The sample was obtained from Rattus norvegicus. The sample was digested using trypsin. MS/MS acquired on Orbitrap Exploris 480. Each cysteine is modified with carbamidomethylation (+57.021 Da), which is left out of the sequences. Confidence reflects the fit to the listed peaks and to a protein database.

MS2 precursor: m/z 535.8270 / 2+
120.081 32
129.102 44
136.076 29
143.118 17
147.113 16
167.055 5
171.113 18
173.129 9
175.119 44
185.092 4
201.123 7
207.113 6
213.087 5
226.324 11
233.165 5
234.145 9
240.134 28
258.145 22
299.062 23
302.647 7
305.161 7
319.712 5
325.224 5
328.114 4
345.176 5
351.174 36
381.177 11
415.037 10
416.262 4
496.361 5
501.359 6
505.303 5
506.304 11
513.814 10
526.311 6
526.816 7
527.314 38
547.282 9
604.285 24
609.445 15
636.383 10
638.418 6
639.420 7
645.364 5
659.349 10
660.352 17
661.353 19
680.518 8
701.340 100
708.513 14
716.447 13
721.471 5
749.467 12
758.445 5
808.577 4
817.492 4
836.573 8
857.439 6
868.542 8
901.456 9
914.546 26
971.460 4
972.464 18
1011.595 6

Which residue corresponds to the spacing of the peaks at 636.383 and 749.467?
The match is leucine or isoleucine (L/I): gap 113.084, residue mass 113.084.

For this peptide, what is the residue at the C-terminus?
R (arginine).

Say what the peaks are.
175.12 [y1 +R]; 716.45 [y6]; 817.49 [y7 +T]; 914.55 [y8 +P]; 636.38 [b6]; 749.47 [b7 +L]; 305.16 [y2-NH3]; 721.47 [a7]; 526.82 [precursor-H2O++]; 527.31 [precursor-NH3++]; 120.08 [imm F]

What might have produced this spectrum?
1. RPTPALLFR (99%)
Probably mixed in: GLSLPPACTR [z=2] - 171.11 [b2]; 258.15 [b3]; 604.29 [y5]; 701.34 [y6]; 901.46 [y8]